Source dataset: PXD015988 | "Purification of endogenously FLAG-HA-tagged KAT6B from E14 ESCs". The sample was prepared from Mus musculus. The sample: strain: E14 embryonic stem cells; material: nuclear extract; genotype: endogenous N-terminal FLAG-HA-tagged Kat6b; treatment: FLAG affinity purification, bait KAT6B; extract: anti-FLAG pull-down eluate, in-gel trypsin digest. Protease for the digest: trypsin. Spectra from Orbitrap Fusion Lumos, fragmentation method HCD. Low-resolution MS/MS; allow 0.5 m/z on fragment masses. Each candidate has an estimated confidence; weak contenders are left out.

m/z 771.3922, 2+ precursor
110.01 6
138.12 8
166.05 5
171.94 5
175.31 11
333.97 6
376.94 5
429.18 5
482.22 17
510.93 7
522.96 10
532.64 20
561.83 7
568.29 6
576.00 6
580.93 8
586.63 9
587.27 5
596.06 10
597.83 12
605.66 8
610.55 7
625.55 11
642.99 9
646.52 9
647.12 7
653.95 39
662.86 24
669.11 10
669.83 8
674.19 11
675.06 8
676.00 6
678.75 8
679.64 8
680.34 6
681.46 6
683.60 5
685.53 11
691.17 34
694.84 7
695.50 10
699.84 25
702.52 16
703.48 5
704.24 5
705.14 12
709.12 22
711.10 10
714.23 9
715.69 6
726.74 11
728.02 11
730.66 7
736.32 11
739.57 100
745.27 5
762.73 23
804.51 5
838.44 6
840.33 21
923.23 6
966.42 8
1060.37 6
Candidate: ADM[Oxidation]LEKEQVGHIR, 0.99
Mods: oxidation on M3
Molecular formula: C64H108N20O22S
Calculated mass: 1540.7668 Da
Precursor error: +2.0 ppm
Protein: Serine/threonine-protein kinase 38 (Stk38, Q91VJ4)
Position in protein: 123-135
Taxon: Mus musculus
Order not shown by the fragments: A1-M3, L4-E5, Q8-V9, G10-I12
Fragment annotation: imm. H at 110.01, y1 at 175.31, b3 at 333.97, b4-H2O at 429.18, y4 at 482.22, b5 at 576.00, y6 at 709.12, y7 at 838.44, y8 at 966.42, b9 at 1060.37